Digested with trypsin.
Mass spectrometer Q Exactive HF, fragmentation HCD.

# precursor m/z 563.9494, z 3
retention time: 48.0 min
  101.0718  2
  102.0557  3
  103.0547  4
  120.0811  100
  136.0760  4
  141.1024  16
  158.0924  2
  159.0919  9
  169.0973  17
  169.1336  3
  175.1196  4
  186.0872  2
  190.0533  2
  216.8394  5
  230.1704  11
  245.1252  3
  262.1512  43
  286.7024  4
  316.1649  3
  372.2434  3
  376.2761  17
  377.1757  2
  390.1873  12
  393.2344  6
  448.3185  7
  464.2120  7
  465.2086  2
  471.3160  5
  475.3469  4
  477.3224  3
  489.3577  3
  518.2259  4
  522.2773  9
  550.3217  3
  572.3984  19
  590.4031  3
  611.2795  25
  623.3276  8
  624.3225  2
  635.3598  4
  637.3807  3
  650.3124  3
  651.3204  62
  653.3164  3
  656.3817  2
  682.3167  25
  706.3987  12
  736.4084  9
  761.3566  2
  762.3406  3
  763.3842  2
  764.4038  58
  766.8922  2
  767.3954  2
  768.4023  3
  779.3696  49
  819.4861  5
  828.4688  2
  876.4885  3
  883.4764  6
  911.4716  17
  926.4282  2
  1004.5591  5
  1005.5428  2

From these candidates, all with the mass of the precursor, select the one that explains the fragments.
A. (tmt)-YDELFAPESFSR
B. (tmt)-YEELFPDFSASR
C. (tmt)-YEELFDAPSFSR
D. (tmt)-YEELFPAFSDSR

D fits best.

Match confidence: 99%
Labelled peaks: 102.0557 is imm E, 120.0811 is imm F, 136.0760 is imm Y, 141.1024 is int(PA-CO), 158.0924 is y1-NH3, 169.0973 is int(PA), 175.1196 is y1, 230.1704 is intact tag, 245.1252 is y2-NH3, 262.1512 is y2, 316.1649 is int(FPA), 377.1757 is y3, 390.1873 is y7++, 393.2344 is b1, 464.2120 is y4, 518.2259 is int(PAFSD), 522.2773 is b2, 611.2795 is y5, 623.3276 is a3, 651.3204 is b3, 682.3167 is y6, 736.4084 is a4, 761.3566 is y7-H2O, 762.3406 is y7-NH3, 764.4038 is b4, 779.3696 is y7, 883.4764 is a5, 911.4716 is b5